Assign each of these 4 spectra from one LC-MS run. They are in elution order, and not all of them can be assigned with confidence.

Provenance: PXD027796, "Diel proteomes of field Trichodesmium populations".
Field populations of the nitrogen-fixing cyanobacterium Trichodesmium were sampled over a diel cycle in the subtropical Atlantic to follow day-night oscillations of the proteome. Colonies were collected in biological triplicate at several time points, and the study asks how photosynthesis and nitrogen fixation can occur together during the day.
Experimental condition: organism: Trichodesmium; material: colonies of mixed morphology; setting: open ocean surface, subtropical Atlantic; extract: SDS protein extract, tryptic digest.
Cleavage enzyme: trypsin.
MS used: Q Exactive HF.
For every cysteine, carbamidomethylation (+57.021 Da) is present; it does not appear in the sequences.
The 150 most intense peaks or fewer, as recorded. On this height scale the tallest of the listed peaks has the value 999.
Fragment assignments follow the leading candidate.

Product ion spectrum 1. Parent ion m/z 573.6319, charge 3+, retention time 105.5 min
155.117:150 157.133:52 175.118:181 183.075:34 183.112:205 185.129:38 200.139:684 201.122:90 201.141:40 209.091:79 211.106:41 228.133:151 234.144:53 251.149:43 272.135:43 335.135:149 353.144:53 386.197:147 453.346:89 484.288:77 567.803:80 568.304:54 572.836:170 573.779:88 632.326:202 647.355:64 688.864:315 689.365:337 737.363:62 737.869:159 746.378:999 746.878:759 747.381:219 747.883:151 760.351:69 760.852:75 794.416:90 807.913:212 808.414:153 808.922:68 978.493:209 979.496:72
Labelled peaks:
| m/z | ion |
|---|---|
| 175.118 | y1 |
| 200.139 | a2 |
| 201.141 | a2 isotope |
| 211.106 | b2-17 |
| 228.133 | b2 |
| 272.135 | y2-17 |
| 567.803 | y9^2 |
| 568.304 | y9^2 isotope |
| 632.326 | y10^2 |
| 688.864 | y11^2 |
| 689.365 | y11^2 isotope |
| 737.869 | y12-17^2 |
| 746.378 | y12^2 |
| 746.878 | y12^2 isotope |
| 747.381 | y12^2 2nd isotope |
| 747.883 | y12^2 3rd isotope |
| 978.493 | y8 |
| 979.496 | y8 isotope |
First choice: NLDIERPTYTNLNR, probability 0.80; or NLDIER(+14.02)PSYTNLNR, probability 0.05

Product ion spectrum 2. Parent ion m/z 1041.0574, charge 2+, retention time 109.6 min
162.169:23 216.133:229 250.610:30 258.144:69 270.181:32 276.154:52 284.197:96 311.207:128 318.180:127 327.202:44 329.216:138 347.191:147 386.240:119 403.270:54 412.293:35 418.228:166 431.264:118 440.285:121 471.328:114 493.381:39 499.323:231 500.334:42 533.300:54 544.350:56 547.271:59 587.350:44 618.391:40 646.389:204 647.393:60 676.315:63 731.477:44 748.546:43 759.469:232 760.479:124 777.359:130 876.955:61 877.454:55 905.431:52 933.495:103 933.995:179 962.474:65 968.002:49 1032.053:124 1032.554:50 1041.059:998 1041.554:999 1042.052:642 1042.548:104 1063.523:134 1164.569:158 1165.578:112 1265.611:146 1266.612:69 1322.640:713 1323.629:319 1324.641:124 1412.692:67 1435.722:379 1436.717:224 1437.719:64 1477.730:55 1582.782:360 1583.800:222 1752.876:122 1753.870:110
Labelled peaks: no ion series assigned
First choice: not identified

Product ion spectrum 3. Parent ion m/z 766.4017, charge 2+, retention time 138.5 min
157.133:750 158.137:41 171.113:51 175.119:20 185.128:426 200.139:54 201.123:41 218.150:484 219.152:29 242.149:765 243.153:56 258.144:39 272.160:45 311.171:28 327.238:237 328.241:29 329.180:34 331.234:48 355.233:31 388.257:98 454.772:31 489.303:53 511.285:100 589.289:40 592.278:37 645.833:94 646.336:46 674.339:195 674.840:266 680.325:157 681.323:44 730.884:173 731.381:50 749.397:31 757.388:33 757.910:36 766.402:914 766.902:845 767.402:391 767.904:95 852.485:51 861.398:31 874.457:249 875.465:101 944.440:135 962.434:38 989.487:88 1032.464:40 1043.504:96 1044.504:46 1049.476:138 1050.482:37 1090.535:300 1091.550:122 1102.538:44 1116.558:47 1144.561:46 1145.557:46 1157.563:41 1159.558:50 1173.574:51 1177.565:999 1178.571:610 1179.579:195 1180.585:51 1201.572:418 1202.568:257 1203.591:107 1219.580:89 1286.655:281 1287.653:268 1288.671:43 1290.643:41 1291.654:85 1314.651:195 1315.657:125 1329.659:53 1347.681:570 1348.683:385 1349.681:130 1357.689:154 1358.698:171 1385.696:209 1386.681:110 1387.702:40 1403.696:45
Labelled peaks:
| m/z | ion |
|---|---|
| 157.133 | a2 |
| 158.137 | a2 isotope |
| 171.113 | internal LG |
| 185.128 | b2 |
| 200.139 | y2-18 |
| 201.123 | y2-17 |
| 218.150 | y2 |
| 219.152 | y2 isotope |
| 242.149 | b3 |
| 243.153 | b3 isotope |
| 258.144 | internal GIS |
| 272.160 | internal TGL |
| 327.238 | a4 |
| 328.241 | a4 isotope |
| 331.234 | y3 |
| 355.233 | b4 |
| 388.257 | y4 |
| 489.303 | y5 |
| 589.289 | y11^2 |
| 645.833 | y12^2 |
| 646.336 | y12^2 isotope |
| 674.339 | y13^2 |
| 674.840 | y13^2 isotope |
| 680.325 | b7 |
| 681.323 | b7 isotope |
| 730.884 | y14^2 |
| 731.381 | y14^2 isotope |
| 757.388 | prec-18^2 |
| 766.402 | prec^2 |
| 766.902 | prec^2 isotope |
| 767.402 | prec^2 2nd isotope |
| 767.904 | prec^2 3rd isotope |
| 852.485 | y8 |
| 944.440 | b9 |
| 989.487 | y9 |
| 1043.504 | b10 |
| 1044.504 | b10 isotope |
| 1090.535 | y10 |
| 1116.558 | a11 |
| 1144.561 | b11 |
| 1145.557 | b11 isotope |
| 1159.558 | y11-18 |
| 1173.574 | a12 |
| 1177.565 | y11 |
| 1178.571 | y11 isotope |
| 1179.579 | y11 2nd isotope |
| 1180.585 | y11 3rd isotope |
| 1201.572 | b12 |
| 1202.568 | b12 isotope |
| 1286.655 | a13 |
| 1287.653 | a13 isotope |
| 1290.643 | y12 |
| 1314.651 | b13 |
| 1315.657 | b13 isotope |
| 1329.659 | y13-18 |
| 1347.681 | y13 |
| 1348.683 | y13 isotope |
| 1349.681 | y13 2nd isotope |
| 1357.689 | a14 |
| 1358.698 | a14 isotope |
| 1385.696 | b14 |
First choice: ALGISTDTYVTGLAK and a sodium ion in place of a proton (+21.982 Da), position not fixed by the fragments, probability 0.90

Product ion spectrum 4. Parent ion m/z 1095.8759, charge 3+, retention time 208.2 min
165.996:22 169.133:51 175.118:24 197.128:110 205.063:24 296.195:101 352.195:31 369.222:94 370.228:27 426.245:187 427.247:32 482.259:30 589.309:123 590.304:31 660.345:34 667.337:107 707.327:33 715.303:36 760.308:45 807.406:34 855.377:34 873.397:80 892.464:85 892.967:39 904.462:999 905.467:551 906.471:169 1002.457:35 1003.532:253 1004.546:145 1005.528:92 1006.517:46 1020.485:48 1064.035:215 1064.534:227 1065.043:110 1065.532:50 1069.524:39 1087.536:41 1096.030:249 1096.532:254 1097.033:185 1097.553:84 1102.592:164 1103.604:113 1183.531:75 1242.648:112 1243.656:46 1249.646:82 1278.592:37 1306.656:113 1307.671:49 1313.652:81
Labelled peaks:
| m/z | ion |
|---|---|
| 169.133 | internal PV-28 |
| 175.118 | y1 |
| 197.128 | internal PV |
| 296.195 | internal PVV |
| 352.195 | y3-17 |
| 369.222 | y3 |
| 370.228 | y3 isotope |
| 426.245 | y4 |
| 427.247 | y4 isotope |
| 482.259 | internal PVVGE |
| 589.309 | y5 |
| 660.345 | y6 |
| 760.308 | b7-18 |
| 807.406 | y7 |
| 873.397 | b8-18 |
| 904.462 | y8 |
| 905.467 | y8 isotope |
| 906.471 | y8 2nd isotope |
| 1183.531 | b10-18 |
First choice: GTFGNN(+0.98)WLFYIPVVGENAGMVIPFAYGPPR with an M+1 precursor, probability 0.20; or GTFGNNWLFYIPVVGEN(+0.98)AGMVIPFAYGPPR with an M+1 precursor, probability 0.20; or GTFGN(+0.98)NWLFYIPVVGENAGMVIPFAYGPPR with an M+1 precursor, probability 0.15